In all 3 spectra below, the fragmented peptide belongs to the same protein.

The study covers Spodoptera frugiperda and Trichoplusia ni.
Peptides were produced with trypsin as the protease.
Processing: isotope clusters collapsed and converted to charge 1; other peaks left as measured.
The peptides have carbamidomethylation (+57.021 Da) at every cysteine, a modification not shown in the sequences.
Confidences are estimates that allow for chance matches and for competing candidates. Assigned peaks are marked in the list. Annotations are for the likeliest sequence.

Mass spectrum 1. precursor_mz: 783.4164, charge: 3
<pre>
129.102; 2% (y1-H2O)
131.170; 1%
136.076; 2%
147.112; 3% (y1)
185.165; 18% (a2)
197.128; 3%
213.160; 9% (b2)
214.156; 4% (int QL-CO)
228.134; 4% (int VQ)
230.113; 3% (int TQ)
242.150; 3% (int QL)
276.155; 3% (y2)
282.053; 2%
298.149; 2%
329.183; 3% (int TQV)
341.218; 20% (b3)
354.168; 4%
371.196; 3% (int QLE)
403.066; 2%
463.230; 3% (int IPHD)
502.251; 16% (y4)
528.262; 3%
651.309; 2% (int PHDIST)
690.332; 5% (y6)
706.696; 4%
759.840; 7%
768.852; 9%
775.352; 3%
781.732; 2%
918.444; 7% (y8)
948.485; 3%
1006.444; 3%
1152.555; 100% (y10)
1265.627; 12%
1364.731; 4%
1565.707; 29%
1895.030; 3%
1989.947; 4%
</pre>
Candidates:
  IVQLEATTQVIPHDISTPEEK, high

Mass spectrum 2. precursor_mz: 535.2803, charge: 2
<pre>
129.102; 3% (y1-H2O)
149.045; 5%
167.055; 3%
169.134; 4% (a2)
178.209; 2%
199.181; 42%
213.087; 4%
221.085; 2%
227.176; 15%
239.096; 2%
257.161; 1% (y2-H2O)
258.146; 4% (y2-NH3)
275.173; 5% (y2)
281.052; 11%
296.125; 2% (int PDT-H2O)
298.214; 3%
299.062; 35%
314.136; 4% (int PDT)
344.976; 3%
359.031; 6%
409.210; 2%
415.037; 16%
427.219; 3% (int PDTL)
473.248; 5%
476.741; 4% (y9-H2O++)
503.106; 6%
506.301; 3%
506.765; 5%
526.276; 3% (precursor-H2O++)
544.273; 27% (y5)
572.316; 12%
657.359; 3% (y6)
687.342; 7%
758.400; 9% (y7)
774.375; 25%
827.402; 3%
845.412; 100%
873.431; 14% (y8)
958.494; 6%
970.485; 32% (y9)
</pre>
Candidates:
  VPDTLPGDQK, high

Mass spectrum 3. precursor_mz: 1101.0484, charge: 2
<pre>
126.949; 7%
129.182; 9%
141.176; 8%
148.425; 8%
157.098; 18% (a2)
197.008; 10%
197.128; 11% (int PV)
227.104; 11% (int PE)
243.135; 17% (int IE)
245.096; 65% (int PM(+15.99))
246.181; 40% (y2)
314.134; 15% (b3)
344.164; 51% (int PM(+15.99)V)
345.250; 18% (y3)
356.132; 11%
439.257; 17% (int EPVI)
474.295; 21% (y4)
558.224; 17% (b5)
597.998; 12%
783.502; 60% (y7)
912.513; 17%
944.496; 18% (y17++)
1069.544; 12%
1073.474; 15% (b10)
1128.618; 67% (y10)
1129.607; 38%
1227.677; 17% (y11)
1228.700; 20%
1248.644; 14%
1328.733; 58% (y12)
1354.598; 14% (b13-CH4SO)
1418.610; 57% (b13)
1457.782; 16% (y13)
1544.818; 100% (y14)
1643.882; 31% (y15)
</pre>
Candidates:
  SPEPM(+15.99)VSETVSEEPVIEVVK, high

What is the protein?
Nesprin-1-like isoform X1 (LOC113497210, A0A7E5VVT2, Trichoplusia ni).